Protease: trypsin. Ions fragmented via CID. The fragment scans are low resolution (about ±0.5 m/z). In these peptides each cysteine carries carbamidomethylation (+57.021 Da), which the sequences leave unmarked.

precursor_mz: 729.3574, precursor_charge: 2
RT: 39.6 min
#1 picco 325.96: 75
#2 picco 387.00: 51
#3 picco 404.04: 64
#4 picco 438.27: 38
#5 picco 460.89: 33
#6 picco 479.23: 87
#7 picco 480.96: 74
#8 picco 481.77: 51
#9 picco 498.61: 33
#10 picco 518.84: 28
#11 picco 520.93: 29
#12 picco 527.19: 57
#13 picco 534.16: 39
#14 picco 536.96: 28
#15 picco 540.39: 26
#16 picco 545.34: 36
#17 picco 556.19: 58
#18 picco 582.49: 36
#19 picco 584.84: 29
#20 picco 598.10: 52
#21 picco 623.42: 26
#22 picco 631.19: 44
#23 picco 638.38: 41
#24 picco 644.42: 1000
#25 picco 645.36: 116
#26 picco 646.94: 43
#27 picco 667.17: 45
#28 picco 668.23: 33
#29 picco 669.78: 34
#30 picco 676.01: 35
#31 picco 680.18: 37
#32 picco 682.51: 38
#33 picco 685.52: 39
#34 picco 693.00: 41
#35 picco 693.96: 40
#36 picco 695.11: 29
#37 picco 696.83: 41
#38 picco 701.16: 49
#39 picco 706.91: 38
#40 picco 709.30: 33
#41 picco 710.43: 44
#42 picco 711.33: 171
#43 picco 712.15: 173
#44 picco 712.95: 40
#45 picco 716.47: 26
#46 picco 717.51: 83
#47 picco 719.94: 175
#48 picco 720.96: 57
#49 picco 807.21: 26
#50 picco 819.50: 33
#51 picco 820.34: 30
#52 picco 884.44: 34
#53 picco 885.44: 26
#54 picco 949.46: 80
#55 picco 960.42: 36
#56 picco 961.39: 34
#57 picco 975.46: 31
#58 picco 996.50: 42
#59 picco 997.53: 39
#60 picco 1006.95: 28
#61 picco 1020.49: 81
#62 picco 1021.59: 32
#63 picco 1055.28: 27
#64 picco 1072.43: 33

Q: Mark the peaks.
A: b5+ at 438.27 | y4+ at 545.34 | b7+ at 638.38 | y11++ at 644.42 | y7+ at 949.46 | y8+ at 1020.49 | y8+ M+1 at 1021.59

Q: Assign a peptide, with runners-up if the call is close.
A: AVPAVAEDCEQLR, fairly high

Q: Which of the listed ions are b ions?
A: b5 and b7.

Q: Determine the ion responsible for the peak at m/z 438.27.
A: It is b5+ at m/z 438.27: the first 5 residues (AVPAV), charge 1+.